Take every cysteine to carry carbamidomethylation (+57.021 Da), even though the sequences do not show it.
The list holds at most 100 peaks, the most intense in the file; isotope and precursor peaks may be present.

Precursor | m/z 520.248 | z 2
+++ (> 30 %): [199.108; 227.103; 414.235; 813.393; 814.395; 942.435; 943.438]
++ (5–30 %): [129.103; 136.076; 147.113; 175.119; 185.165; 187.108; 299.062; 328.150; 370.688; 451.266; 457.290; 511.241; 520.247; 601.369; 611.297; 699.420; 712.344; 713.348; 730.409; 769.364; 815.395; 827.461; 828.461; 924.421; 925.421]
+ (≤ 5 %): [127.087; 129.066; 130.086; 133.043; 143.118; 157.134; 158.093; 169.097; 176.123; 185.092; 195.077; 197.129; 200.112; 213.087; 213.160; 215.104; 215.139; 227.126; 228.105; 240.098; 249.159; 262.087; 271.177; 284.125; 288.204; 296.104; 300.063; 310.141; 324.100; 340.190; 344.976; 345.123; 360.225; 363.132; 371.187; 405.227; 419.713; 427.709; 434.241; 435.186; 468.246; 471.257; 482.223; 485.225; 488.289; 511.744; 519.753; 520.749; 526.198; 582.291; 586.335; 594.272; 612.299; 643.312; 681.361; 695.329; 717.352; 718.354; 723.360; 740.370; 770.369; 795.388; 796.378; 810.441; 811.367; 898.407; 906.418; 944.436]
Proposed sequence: PETTCYIR (99%)
Modifications: only the fixed ones
Formula: C44H70N12O15S
From protein: Interferon gamma receptor 1 (IFNGR1, P15260)
Protein's organism: Homo sapiens
Residues the ladder does not order: none
Annotation: 175.119 y1 | 288.204 y2 | 451.266 y3 | 611.297 y4 | 712.344 y5 | 813.393 y6 | 942.435 y7 | 227.103 b2 | 328.150 b3 | 158.093 y1-NH3 | 271.177 y2-NH3 | 434.241 y3-NH3 | 594.272 y4-NH3 | 795.388 y6-H2O | 924.421 y7-H2O | 310.141 b3-H2O | 199.108 a2 | 511.241 precursor-H2O²⁺ | 520.247 precursor²⁺ | 262.087 int(TC) | 324.100 int(CY) | 345.123 int(TTC-H2O) | 363.132 int(TTC) | 526.198 int(TTCY) | 133.043 immonium C(cam) | 136.076 immonium Y | 176.123 y1 13C | 200.112 a2 13C | 228.105 b2 13C | 511.744 precursor-H2O²⁺ 13C | 520.749 precursor²⁺ 13C | 612.299 y4 13C | 713.348 y5 13C | 814.395 y6 13C | 815.395 y6 13C2 | 925.421 y7-H2O 13C | 943.438 y7 13C | 944.436 y7 13C2

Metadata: Material from Homo sapiens was analysed. Sample details: material: lens fiber cells; extract: urea-insoluble fraction. Protease used: trypsin. Spectra were recorded on Q Exactive using HCD fragmentation.